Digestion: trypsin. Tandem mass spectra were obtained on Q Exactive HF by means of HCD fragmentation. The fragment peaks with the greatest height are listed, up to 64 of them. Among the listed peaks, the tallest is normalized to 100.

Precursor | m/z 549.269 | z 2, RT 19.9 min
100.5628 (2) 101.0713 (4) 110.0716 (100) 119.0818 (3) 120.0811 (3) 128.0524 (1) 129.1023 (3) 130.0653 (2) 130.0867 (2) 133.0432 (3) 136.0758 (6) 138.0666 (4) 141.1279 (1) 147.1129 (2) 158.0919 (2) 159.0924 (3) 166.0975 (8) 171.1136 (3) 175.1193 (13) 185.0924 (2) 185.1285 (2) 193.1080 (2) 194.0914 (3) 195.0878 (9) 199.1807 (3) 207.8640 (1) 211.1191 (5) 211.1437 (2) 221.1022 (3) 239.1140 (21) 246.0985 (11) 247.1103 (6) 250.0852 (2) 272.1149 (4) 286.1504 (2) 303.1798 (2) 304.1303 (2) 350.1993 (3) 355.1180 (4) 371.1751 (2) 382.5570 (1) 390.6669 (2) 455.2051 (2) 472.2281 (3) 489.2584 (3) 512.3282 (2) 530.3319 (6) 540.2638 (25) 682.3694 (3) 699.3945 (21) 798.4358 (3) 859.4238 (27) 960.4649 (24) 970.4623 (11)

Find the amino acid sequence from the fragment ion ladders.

The precursor m/z of 549.269 at charge 2+ translates to a neutral mass of 1096.523 Da.

Series: y; read from: C-terminus; start: water plus a proton (19.018):
y1 175.1193: +156.1015 = R
y2 303.1798: +128.0605 = Q
y3 489.2584: +186.0786 = W
y5 699.3945: +210.1361 = possibly L/I + P (order not shown)
y6 859.4238: +160.0293 = C(+57.02)
y7 960.4649: +101.0411 = T
Step from the final y ion to the whole peptide (MH+): 137.07 = H

These steps get as far as HTC(cam)(210.1361 Da)WQR, leaving the gaps open.

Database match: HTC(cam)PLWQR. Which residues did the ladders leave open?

Gap 210.1361 -> PL (210.137)
Its calculated mass is 1096.524 Da, and the precursor gives 1096.523.

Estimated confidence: 99%
Annotated peaks: 110.0716 immonium H, 859.4238 y6, 540.2638 precursor-H2O^2+, 960.4649 y7, 699.3945 y5, 239.1140 b2, 175.1193 y1, 211.1191 a2, 101.0713 immonium Q, 159.0924 immonium W, 472.2281 y3-NH3, 221.1022 b2-H2O, 350.1993 y5^2+, 489.2584 y3, 133.0432 immonium C(cam), 682.3694 y5-NH3, 286.1504 y2-NH3, 371.1751 int. C(cam)PL, 211.1437 int. PL, 303.1798 y2, 158.0919 y1-NH3